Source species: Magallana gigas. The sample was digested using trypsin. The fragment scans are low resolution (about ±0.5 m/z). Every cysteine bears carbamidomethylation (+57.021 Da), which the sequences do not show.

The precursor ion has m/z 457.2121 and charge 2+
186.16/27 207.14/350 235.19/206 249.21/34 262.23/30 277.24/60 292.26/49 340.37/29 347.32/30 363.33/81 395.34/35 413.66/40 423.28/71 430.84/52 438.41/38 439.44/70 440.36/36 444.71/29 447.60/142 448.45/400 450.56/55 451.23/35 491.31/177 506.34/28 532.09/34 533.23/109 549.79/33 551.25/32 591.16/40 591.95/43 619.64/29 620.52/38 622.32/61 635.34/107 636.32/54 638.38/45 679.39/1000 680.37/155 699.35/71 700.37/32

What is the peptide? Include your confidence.
- SFGMQTSR, 99%

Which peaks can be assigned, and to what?
a2 at 207.14; b2 at 235.19; y2 at 262.23; b3 at 292.26; y3 at 363.33; b4 at 423.28; prec-H2O++ at 448.45; y4 at 491.31; b5-H2O at 533.23; b5 at 551.25; y5 at 622.32; b6-NH3 at 635.34; b6-NH3 iso1 at 636.32; y6 at 679.39; y6 iso1 at 680.37

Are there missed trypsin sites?
No missed sites.

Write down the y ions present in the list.
y2, y3, y4, y5 and y6.